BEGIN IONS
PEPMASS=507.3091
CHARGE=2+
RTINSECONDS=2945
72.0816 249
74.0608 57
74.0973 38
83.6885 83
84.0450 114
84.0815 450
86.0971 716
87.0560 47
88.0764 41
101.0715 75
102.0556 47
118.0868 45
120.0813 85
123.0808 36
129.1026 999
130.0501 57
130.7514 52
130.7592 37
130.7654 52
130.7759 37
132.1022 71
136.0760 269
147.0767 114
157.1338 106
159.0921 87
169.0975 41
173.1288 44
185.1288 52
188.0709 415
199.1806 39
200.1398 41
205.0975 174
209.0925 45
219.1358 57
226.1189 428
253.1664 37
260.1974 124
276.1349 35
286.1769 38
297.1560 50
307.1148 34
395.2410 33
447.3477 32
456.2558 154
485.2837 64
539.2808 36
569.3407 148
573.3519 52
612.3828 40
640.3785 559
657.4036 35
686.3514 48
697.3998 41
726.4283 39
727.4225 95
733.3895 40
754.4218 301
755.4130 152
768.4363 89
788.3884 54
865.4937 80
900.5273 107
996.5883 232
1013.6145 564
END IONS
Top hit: IRADLANKL
Probability: 99%
Chemical formula: C44H80N14O13
Calculated monoisotopic mass: 1012.6029 Da
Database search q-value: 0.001
Source protein: Centrosomal protein of 128 kDa (CEP128, Q6ZU80)
Taxon: Homo sapiens
Measured neutral mass: 1012.604 Da
Order not shown by the fragments: R2-D4
Annotated peaks: 84.0815 = imm(K-NH3), 86.0971 = imm(L/I), 87.0560 = imm(N), 132.1022 = y1, 253.1664 = b2-NH3, 260.1974 = y2, 456.2558 = b4, 569.3407 = b5, 612.3828 = a6, 640.3785 = b6, 726.4283 = a7, 754.4218 = b7, 865.4937 = b8-NH3, 900.5273 = y8, 1013.6145 = precursor

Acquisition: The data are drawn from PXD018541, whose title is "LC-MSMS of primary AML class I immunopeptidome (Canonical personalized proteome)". The sample was taken from Homo sapiens. Conditions of this sample: material: leukemic blasts; clinical group: acute myeloid leukemia; extract: MHC class I peptides. Proteolytic digestion was not part of the sample preparation. The instrument was Q Exactive HF.